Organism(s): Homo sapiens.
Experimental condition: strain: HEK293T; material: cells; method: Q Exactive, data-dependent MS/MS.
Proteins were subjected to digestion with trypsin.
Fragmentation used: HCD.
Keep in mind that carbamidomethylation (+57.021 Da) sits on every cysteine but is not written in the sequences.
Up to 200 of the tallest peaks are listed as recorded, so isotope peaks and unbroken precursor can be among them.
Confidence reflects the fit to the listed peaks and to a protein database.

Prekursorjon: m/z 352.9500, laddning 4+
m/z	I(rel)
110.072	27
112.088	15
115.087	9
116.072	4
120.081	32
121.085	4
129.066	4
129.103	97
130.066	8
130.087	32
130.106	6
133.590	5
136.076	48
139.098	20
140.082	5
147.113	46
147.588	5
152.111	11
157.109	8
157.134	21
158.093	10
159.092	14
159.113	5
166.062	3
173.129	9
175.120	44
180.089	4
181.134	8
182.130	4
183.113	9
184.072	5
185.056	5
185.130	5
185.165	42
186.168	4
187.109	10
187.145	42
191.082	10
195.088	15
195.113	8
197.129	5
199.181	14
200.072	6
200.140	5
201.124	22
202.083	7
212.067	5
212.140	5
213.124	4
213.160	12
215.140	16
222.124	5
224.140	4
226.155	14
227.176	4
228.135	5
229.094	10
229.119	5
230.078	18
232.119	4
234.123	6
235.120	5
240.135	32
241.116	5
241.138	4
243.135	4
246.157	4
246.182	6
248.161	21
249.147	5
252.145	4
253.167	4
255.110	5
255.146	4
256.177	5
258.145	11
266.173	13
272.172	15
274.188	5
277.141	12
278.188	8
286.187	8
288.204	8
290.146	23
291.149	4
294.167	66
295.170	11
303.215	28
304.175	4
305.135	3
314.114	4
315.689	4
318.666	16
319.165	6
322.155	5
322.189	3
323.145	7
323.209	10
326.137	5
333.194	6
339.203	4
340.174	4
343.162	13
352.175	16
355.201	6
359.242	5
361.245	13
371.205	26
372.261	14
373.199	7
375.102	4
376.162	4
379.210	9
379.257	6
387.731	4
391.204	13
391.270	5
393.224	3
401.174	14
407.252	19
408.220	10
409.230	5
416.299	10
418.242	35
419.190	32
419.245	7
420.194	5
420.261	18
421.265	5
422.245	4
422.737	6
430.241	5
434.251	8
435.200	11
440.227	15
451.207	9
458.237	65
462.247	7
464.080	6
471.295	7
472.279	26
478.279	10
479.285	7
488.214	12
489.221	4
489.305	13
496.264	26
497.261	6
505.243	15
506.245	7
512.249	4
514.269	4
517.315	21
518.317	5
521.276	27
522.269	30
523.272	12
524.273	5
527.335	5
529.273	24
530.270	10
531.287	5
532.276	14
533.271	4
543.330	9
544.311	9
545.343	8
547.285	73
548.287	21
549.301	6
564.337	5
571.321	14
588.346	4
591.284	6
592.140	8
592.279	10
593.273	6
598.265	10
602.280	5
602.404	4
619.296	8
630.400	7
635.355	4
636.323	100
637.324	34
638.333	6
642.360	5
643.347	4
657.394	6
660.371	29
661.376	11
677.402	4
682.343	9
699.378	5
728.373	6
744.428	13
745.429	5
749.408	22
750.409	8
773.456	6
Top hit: RHLNDLLEDRK (probable)
PTMs: none
Calculated mass: 1407.7583 Da
Share of listed intensity explained: 34%
Neutral mass: 1407.771 Da
Residues the ladder does not order: R1-H2, N4-D5
What each peak is:
b5: 636.323
y1-H2O: 129.103
y4: 547.285
b2: 294.167
y1: 147.113
y3: 418.242
b5+i: 637.324
y1-NH3: 130.087
y5: 660.371
y2: 303.215
imm. H: 110.072
y4-H2O: 529.273
b6: 749.408
y4+i: 548.287
b3: 407.252
b5(2+): 318.666
imm. R-NH3: 112.088
internal-LND: 343.162
a2: 266.173
b2-NH3: 277.141
b2+i: 295.170
y2(2+): 152.111
y5+i: 661.376
y2-NH3: 286.187
b6+i: 750.409
b5-NH3: 619.296
y3+i: 419.245
y9-H2O(2+): 549.301
y1-H2O+i: 130.106
a3: 379.257
b5(2+)+i: 319.165
b5+2i: 638.333
y6: 773.456
b2(2+): 147.588
y5-H2O: 642.360
b4-H2O(2+): 252.145
y5-NH3: 643.347
Looks chimeric with: TIVSIGDPKK (3+, m/z 353.21): b2 215.140, y3 372.261, y5 544.311, y6 657.394, y7 744.428